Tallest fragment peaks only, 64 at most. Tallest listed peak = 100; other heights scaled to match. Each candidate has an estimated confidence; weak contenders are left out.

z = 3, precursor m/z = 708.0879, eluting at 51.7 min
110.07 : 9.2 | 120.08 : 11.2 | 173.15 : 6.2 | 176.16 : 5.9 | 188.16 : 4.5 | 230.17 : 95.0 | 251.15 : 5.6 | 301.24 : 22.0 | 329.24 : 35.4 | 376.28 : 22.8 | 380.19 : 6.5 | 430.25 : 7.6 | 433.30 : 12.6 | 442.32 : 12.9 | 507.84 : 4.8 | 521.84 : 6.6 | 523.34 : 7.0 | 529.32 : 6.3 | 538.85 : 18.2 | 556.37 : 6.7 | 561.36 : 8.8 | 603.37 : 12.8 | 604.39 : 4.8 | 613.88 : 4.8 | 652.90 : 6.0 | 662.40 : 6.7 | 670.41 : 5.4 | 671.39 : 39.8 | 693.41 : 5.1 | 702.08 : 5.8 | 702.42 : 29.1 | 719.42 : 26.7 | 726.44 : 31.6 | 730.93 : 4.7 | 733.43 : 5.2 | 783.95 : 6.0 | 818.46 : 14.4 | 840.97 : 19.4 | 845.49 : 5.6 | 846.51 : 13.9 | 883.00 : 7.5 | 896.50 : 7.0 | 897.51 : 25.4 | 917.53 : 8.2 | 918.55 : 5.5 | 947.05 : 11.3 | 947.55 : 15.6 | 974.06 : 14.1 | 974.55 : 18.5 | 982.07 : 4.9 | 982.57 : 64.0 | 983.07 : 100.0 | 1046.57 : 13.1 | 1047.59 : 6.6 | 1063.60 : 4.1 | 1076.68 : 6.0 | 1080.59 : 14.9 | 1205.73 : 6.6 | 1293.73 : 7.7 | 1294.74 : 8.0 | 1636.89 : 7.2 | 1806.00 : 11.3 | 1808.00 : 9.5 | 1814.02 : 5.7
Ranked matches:
* [TMT6plex]-VINDFVEK[TMT6plex]GTQGK[TMT6plex] (confident, 99%)
Modifications: a TMT 6/10/11-plex tag on the N-terminus, a TMT 6/10/11-plex tag on K8 and a TMT 6/10/11-plex tag on K13
Theoretical neutral mass: 2121.2402 Da
Precursor error: +0.8 ppm
Backbone bonds with an ion: 12 of 12
Explained peaks:
110.07 : 9.2 [?] | 120.08 : 11.2 [imm(F)] | 173.15 : 6.2 [?] | 176.16 : 5.9 [?] | 188.16 : 4.5 [?] | 230.17 : 95.0 [intact tag] | 251.15 : 5.6 [?] | 301.24 : 22.0 [a1] | 329.24 : 35.4 [b1] | 376.28 : 22.8 [y1] | 380.19 : 6.5 [?] | 430.25 : 7.6 [?] | 433.30 : 12.6 [y2] | 442.32 : 12.9 [b2] | 507.84 : 4.8 [?] | 521.84 : 6.6 [?] | 523.34 : 7.0 [?] | 529.32 : 6.3 [?] | 538.85 : 18.2 [y6++] | 556.37 : 6.7 [b3] | 561.36 : 8.8 [y3] | 603.37 : 12.8 [y7++] | 604.39 : 4.8 [?] | 613.88 : 4.8 [?] | 652.90 : 6.0 [y8++] | 662.40 : 6.7 [y4] | 670.41 : 5.4 [?] | 671.39 : 39.8 [b4] | 693.41 : 5.1 [b8-H2O++] | 702.08 : 5.8 [precursor-H2O+++] | 702.42 : 29.1 [b8++] | 719.42 : 26.7 [y5] | 726.44 : 31.6 [y9++] | 730.93 : 4.7 [b9++] | 733.43 : 5.2 [?] | 783.95 : 6.0 [y10++] | 818.46 : 14.4 [b5] | 840.97 : 19.4 [y11++] | 845.49 : 5.6 [b11++] | 846.51 : 13.9 [?] | 883.00 : 7.5 [?] | 896.50 : 7.0 [?] | 897.51 : 25.4 [y12++] | 917.53 : 8.2 [b6] | 918.55 : 5.5 [?] | 947.05 : 11.3 [?] | 947.55 : 15.6 [?] | 974.06 : 14.1 [?] | 974.55 : 18.5 [?] | 982.07 : 4.9 [?] | 982.57 : 64.0 [?] | 983.07 : 100.0 [?] | 1046.57 : 13.1 [b7] | 1047.59 : 6.6 [?] | 1063.60 : 4.1 [?] | 1076.68 : 6.0 [y6] | 1080.59 : 14.9 [?] | 1205.73 : 6.6 [y7] | 1293.73 : 7.7 [?] | 1294.74 : 8.0 [?] | 1636.89 : 7.2 [?] | 1806.00 : 11.3 [?] | 1808.00 : 9.5 [?] | 1814.02 : 5.7 [?]

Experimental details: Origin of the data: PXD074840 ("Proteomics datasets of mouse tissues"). Organism of origin: Mus musculus. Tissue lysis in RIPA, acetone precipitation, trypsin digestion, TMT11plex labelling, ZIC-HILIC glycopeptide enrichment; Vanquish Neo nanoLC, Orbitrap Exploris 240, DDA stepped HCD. Experimental condition: strain: C57BL/6N; sex: male and female mixed in TMT set. Peptides were produced with trypsin as the protease. Peptides were fragmented with HCD and the spectra were recorded on Orbitrap Exploris 240.